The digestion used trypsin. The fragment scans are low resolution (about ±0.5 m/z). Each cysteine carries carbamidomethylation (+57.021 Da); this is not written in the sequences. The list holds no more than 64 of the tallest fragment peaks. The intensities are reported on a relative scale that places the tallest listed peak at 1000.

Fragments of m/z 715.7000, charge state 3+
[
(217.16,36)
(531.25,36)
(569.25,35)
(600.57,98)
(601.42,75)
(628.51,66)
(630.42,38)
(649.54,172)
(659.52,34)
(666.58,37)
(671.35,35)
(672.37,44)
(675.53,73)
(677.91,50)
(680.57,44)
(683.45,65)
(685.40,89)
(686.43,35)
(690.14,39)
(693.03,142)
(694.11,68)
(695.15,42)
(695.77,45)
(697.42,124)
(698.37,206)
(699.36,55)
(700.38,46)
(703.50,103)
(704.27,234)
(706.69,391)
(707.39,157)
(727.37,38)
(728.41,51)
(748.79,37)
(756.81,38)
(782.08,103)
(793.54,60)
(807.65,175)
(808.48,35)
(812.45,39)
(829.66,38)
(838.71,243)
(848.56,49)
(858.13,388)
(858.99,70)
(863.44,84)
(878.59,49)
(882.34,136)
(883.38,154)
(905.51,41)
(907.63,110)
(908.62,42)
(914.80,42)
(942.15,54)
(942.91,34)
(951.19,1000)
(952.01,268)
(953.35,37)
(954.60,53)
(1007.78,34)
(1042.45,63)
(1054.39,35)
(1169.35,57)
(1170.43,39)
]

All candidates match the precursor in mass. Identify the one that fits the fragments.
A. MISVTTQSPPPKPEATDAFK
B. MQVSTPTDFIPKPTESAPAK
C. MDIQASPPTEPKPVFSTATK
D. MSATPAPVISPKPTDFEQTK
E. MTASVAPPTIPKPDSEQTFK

Answer: A

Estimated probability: 99%
Labelled peaks: a2 (217.16), y12^2 (649.54), y13^2 (693.03), y14^2 (756.81), y15^2 (807.65), b8 (848.56), y16^2 (858.13), y8 (878.59), b17-18^2 or b17-17^2 (882.34), y17^2 (907.63), y18^2 (951.19), y19^2 (1007.78), b10 (1042.45)